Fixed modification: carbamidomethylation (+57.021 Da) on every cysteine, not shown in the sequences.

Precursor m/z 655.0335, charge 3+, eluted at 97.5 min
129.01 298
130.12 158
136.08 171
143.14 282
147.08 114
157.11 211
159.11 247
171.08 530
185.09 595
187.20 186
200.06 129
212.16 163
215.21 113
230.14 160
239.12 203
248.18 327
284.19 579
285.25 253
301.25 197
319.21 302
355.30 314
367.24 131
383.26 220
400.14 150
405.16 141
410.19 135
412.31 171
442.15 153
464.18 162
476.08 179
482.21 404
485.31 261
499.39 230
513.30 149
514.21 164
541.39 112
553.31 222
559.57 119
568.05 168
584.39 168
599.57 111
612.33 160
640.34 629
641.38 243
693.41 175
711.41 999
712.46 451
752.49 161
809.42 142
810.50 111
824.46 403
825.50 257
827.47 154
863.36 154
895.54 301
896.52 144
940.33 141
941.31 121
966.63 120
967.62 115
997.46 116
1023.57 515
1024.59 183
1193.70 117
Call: VALVTGAASGIGAAIASAYATK
Probability: 0.99
PTMs: none; Chemical formula: C87H147N23O28; Matched intensity: 65%; Backbone bonds with an ion: 18 of 21; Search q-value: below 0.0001; Protein: D-threitol dehydrogenase (dthD, A0QYC2); Position in protein: 19-40; Species: Mycolicibacterium smegmatis
Labelled peaks:
- y1, 147.08
- y2, 248.18
- y3, 319.21
- y4, 482.21
- y5, 553.31
- y6, 640.34
- y7, 711.41
- y8, 824.46
- y9, 895.54
- y10, 966.63
- y11, 1023.57
- y13, 1193.70
- b2, 171.08
- b3, 284.19
- b4, 383.26
- b6, 541.39
- b7, 612.33
- b10, 827.47
- b12, 997.46
- b12²⁺, 499.39
- y2-H2O, 230.14
- y3-H2O, 301.25
- y7-H2O, 693.41
- b9-H2O, 752.49
- b10-H2O, 809.42
- a2, 143.14
- a4, 355.30
- a6, 513.30
- a7, 584.39
- imm. Y, 136.08
- y6 isotope, 641.38
- y7 isotope, 712.46
- y8 isotope, 825.50
- y9 isotope, 896.52
- y11 isotope, 1024.59

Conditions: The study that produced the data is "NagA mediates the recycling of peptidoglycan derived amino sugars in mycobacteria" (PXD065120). Organism: Mycolicibacterium smegmatis. Recorded for this sample: material: whole cells; medium: Middlebrook 7H9; time: mid-exponential phase (OD600 0.8); genotype: wild type. Proteins were digested with trypsin. Data were collected on Orbitrap Fusion. Fragment masses are of low resolution, good to about 0.5 m/z.